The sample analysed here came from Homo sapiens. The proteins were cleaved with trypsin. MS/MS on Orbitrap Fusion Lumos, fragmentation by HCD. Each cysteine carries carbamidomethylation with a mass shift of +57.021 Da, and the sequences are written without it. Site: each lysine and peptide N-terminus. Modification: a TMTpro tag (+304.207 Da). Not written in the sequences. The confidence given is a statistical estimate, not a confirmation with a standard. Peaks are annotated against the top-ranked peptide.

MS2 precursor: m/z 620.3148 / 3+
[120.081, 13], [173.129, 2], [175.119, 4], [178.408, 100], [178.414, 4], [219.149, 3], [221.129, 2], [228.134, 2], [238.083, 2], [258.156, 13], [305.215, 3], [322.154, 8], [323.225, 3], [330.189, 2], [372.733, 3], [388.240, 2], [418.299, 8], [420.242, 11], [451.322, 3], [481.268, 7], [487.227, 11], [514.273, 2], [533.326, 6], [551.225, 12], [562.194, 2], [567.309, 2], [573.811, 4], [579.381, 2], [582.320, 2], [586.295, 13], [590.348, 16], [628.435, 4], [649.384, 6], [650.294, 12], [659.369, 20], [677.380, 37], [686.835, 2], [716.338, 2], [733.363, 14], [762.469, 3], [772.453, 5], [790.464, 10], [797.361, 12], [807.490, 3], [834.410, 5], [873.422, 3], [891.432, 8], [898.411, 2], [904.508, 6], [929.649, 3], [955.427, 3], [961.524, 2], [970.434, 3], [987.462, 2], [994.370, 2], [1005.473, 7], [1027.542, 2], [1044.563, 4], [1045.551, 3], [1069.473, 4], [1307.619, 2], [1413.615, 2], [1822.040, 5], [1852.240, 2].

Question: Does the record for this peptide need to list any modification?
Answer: Yes. Present: oxidation on M13.

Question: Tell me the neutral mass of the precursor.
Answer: Take the m/z, subtract 1.00728, multiply what remains by 3, and you get 1857.923 Da.

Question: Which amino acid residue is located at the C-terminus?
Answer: R (arginine).

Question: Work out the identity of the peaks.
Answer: y1+ = 175.119; y2+ = 322.154; y4+ = 551.225; y5+ = 650.294; y6+ = 797.361; y7+ = 898.411; y8+ = 955.427; y9+ = 1069.473; b1+ = 420.242; b2+ = 533.326; b3+ = 590.348; b4+ = 677.380; b5+ = 790.464; b6+ = 904.508; b7+ = 961.524; y2-CH4SO+ = 258.156; y4-CH4SO+ = 487.227; y5-CH4SO+ = 586.295; y6-CH4SO+ = 733.363; y7-CH4SO+ = 834.410; y8-CH4SO+ = 891.432; y9-CH4SO+ = 1005.473; b4-H2O+ = 659.369; b5-H2O+ = 772.453; b8-H2O+ = 1044.563; b8-NH3+ = 1045.551; a4+ = 649.384; a5+ = 762.469; int LN = 228.134; Imm-F = 120.081; intact tag = 305.215

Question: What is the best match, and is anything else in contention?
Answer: DLGSLNGTFVNDM[Oxidation]R, near certain

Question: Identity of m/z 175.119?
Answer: The ion observed at m/z 175.119 is y1+. It represents the last residue (R), charge 1+.

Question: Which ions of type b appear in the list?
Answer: b1, b2, b3, b4, b5, b6 and b7.

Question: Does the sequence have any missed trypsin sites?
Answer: None.

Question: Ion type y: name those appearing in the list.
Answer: y1, y2, y4, y5, y6, y7, y8 and y9.